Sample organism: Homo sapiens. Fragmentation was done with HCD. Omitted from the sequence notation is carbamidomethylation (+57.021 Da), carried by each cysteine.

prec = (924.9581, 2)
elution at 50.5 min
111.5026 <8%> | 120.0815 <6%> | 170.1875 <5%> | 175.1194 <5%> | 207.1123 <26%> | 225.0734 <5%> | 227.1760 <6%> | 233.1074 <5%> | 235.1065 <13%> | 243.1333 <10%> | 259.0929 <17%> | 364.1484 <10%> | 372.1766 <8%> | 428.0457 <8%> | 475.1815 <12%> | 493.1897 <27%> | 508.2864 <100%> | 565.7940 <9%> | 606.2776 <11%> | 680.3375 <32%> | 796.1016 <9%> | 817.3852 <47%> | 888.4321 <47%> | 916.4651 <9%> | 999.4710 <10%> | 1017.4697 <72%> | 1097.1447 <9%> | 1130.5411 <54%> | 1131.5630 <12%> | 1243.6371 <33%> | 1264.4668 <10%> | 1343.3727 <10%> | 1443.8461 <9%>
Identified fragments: 175.1194 y1 +R, 508.2864 y4 +YGL, 680.3375 y6 +GD, 817.3852 y7 +H, 888.4321 y8 +A, 1017.4697 y9 +E, 1130.5411 y10 +L, 565.7940 y10(2+), 1243.6371 y11 +L, 235.1065 b2 +SF, 364.1484 b3 +E, 493.1897 b4 +E, 606.2776 b5 +L, 999.4710 y9-H2O, 475.1815 b4-H2O, 207.1123 a2, 227.1760 int LL, 243.1333 int EL, 259.0929 int EE, 372.1766 int EEL, 120.0815 imm F
Suggested sequence: SFEELLLEAHGDYGLR (prob. 99%)
Mods: none
Chemical formula: C83H125N21O27
Error: -2.0 ppm
Intensity explained: 85%
Bonds covered: 11 of 15
Species: Homo sapiens
Residues the ladder does not order: S1-F2, G11-D12, Y13-L15